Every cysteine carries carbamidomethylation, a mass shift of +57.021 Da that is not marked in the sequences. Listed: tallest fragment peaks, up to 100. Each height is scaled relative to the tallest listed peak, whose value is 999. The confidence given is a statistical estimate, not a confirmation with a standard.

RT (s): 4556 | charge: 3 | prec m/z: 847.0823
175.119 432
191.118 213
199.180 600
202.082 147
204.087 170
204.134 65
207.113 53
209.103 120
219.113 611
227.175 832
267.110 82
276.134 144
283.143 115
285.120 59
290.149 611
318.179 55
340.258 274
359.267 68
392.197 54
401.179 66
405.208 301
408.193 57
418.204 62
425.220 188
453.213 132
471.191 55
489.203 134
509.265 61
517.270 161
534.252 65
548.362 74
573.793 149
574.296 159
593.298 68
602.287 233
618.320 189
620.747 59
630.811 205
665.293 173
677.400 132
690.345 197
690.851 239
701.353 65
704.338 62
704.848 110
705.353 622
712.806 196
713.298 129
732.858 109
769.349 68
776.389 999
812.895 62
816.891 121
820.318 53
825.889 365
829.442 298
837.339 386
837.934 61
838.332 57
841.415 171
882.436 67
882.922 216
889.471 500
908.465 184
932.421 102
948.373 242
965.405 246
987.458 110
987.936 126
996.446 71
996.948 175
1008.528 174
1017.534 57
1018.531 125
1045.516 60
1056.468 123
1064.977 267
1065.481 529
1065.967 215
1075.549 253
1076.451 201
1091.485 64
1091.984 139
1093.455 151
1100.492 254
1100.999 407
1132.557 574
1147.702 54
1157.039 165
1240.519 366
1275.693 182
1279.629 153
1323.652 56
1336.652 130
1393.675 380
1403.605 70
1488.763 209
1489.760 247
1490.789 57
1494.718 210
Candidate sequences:
- LLIAHEACHTGGFGGEIASTVQDR: 0.99
Mods: only the fixed ones
Species: Nematostella vectensis
Precursor neutral mass: 2538.225 Da
Peak identities:
776.389 → y7
227.175 → b2
705.353 → y6
290.149 → y2
199.180 → a2
1132.557 → y11
1065.481 → y20(2+) isotope
889.471 → y8
175.119 → y1
1100.999 → y21(2+) isotope
1393.675 → y14
825.889 → b16(2+)
340.258 → b3
1064.977 → y20(2+)
1100.492 → y21(2+)
1075.549 → y10
1494.718 → y15
630.811 → b12(2+)
618.320 → y5
908.465 → b8
841.415 → prec-17(3+)
1157.039 → y22(2+)
517.270 → y4
574.296 → b10(2+) isotope
1279.629 → y12
573.793 → b10(2+)
1091.984 → y21-17(2+)
677.400 → b6
1336.652 → y13
987.936 → y19-17(2+)
1018.531 → y9
1056.468 → y20-17(2+)
816.891 → b16-18(2+)
209.103 → int AH
987.458 → y19-18(2+)
732.858 → b14(2+)
267.110 → int HE
548.362 → b5
996.446 → y19(2+)
593.298 → b11-18(2+)
882.436 → b17(2+)
401.179 → y3-17
1091.485 → y21-18(2+)
418.204 → y3
704.338 → b13(2+)
1045.516 → b9
1017.534 → a9
Apparently also in the isolation window: FAAYFQQGDMESNGK, 2+, precursor 846.87. Ions: y2 204.134, b2 219.113, y3 318.179, y4 405.208, b4 453.213, y5 534.252, y6 665.293, y8 837.339, y9 965.405, y10 1093.455, y11 1240.519

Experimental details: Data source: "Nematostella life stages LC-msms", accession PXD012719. The sample was prepared from Nematostella vectensis. Protease used: trypsin. Fragment spectra were generated by HCD and measured on Q Exactive.